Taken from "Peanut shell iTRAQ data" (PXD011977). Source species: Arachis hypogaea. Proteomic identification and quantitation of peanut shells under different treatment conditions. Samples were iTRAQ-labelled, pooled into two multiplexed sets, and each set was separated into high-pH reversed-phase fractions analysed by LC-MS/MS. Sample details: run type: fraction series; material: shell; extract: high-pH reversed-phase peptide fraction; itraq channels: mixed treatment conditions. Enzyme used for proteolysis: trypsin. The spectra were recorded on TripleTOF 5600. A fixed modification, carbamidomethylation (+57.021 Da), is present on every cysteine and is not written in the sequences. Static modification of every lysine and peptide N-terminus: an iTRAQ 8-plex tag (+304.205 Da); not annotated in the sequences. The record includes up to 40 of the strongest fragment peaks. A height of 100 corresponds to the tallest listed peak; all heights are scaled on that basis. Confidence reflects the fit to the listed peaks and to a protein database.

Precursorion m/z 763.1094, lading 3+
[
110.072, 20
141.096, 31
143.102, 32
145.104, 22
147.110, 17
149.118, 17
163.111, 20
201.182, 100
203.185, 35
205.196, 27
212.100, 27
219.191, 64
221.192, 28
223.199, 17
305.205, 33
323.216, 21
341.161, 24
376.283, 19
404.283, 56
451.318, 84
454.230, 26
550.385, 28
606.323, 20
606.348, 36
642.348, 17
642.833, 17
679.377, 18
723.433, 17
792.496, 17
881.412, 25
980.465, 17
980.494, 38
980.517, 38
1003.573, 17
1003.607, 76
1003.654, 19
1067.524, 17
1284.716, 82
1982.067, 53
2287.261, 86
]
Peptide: VSDKMDPNELVK
Reliability: good
Molecular formula: C79[13C]21H171N24[15N]3O30S; Monoisotopic mass: 2286.3021 Da; Error: +1.8 ppm; Backbone bonds with an ion: 5 of 11; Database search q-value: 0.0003; Order not shown by the fragments: S2-D3, K4-D6, P7-L10
Fragment assignments: y1 451.318, b6 1284.716, y6 1003.607, b1 404.283, b3 606.348, y2 550.385, internal-PNEL 454.230, a1 376.283, internal-DKM 679.377